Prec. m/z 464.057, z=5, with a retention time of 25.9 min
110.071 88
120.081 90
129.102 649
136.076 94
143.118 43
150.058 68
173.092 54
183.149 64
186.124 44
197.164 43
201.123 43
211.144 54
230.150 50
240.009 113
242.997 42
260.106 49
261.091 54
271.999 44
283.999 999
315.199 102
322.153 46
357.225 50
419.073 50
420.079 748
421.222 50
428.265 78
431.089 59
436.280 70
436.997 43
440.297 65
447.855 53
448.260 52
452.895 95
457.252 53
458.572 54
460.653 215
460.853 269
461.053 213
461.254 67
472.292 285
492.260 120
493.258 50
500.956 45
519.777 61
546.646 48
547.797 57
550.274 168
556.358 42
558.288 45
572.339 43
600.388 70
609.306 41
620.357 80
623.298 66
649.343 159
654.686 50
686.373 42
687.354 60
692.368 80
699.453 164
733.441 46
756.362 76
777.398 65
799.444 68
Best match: KLDSEDKDKEGKPLLKAVM[+15.9949]R
Match probability: 90%
Other candidates: none
Mods: oxidation on M19
Calculated monoisotopic mass: 2315.2519 Da
Share of listed intensity explained: 28%
Measured neutral mass: 2315.249 Da
Stretches of unproven order: K1-L2, D3-K7, D8-G11, P13-L14, M19-R20
Assigned peaks: 322.15 = y2 | 421.22 = y3 | 492.26 = y4 | 620.36 = y5 | 733.44 = y6 | 472.29 = y8²⁺ | 315.20 = y8³⁺ | 500.96 = y13³⁺ | 692.37 = y18³⁺ | 623.30 = b11²⁺ | 687.35 = b12²⁺ | 458.57 = b12³⁺ | 357.23 = y3-CH4SO | 428.27 = y4-CH4SO | 556.36 = y5-CH4SO | 440.30 = y8-CH4SO²⁺ | 460.65 = precursor-NH3⁵⁺ | 460.85 = precursor-NH3⁵⁺ iso1 | 461.05 = precursor-NH3⁵⁺ iso2 | 461.25 = precursor-NH3⁵⁺ iso3

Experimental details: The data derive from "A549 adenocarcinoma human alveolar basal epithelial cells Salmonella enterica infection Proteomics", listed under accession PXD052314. The study covers Escherichia coli and Homo sapiens. Experimental condition: strain: A549; material: cells. Prep note: protease digestion skipped. Instrument: Orbitrap Exploris 480, HCD.